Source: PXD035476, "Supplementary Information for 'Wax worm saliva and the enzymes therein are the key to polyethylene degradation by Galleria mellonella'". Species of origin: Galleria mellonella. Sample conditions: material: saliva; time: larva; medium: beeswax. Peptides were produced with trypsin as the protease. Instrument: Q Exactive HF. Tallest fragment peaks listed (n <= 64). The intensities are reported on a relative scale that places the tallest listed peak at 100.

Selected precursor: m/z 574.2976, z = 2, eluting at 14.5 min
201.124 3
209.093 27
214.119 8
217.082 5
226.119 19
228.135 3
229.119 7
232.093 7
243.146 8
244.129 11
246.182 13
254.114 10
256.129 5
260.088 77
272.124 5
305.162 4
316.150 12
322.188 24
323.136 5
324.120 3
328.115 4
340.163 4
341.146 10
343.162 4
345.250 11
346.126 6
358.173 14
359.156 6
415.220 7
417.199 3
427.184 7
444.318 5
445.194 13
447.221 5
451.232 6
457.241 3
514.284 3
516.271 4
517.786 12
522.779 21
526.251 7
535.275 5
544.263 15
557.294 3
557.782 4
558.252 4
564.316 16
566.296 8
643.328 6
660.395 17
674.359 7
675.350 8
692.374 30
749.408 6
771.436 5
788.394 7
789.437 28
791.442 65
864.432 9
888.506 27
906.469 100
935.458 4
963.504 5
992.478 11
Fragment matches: {"232.093": "a(2)", "246.182": "y(2)", "260.088": "b(2)", "316.150": "int VES", "322.188": "y(6)-NH3^2+", "328.115": "int ESE-H2O", "341.146": "b(3)-H2O", "345.250": "y(3)", "346.126": "int ESE", "359.156": "b(3)", "415.220": "int SEVV", "444.318": "y(4)", "445.194": "int VESE", "660.395": "y(6)", "789.437": "y(7)", "888.506": "y(8)"}
Proposed sequence: SD[Carbamidomethyl]VESEVVVK [uncertain, 45%]; or [Carbamidomethyl]-SDVESEVVVK [outside chance, 25%]; or anything else [outside chance, 30%]
The site of the modification is ambiguous.
Precursor neutral mass: 1146.581 Da